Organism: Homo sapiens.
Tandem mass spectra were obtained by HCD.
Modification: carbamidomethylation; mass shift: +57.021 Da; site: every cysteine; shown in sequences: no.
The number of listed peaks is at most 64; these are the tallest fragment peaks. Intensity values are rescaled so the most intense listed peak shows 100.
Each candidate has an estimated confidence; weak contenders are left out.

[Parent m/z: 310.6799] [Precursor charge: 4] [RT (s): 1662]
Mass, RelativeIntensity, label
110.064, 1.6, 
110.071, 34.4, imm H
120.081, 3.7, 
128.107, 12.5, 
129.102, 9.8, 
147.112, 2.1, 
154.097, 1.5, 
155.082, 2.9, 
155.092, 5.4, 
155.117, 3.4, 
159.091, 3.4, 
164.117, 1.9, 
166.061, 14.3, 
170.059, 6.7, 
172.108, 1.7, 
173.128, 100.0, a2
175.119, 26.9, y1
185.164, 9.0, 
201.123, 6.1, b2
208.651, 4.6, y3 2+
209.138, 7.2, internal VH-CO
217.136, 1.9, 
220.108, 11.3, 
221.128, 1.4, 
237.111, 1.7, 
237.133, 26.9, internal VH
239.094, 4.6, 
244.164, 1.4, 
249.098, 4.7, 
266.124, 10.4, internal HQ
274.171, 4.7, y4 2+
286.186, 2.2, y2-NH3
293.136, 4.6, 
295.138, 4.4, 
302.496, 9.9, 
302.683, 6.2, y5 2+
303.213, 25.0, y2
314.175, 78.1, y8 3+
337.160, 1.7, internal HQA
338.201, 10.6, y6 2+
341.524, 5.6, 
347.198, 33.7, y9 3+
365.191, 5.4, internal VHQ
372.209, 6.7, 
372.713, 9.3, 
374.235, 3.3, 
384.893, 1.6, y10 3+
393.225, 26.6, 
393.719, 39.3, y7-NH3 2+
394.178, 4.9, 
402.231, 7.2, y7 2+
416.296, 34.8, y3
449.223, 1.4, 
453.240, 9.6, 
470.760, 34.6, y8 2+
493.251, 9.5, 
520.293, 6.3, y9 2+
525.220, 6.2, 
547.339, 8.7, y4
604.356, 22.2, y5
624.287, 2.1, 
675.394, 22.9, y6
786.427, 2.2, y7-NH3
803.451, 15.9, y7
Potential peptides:
  SIVHQAGMLKR	99%
Mods: none | Monoisotopic mass: 1238.6918 Da | Precursor error: -1.0 ppm | Matched intensity: 73% | Backbone bonds with an ion: 10 of 10 | Measured neutral mass: 1238.690 Da | Stretches of unproven order: none